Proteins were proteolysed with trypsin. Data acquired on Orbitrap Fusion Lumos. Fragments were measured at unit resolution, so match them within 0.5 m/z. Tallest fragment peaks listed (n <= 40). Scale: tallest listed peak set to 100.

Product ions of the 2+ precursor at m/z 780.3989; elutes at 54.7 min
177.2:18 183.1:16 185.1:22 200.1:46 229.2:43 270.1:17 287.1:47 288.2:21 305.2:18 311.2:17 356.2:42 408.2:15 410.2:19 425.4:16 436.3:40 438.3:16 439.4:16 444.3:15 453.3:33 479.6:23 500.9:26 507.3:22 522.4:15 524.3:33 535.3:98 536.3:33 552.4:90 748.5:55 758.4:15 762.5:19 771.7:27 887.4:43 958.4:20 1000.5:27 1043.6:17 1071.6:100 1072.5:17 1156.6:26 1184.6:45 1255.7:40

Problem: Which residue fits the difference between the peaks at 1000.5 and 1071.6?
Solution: Gap of 71.1 observed, consistent with residue mass 71.0 for alanine (A).

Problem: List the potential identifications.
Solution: IETREEELALAQSA (99%)

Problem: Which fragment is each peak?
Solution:
ion	m/z
y2 +SA	177.2
y3 +Q	305.2
b6	758.4
b7 +E	887.4
b7++	444.3
b8 +L	1000.5
b8++	500.9
b9 +A	1071.6
b10 +L	1184.6
b11 +A	1255.7
y3-H2O	287.1
a10	1156.6
a9 or y10-NH3	1043.6
parent-H2O++	771.7
b9 M+1	1072.5

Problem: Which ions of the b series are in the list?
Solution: b6, b7, b8, b9, b10 and b11.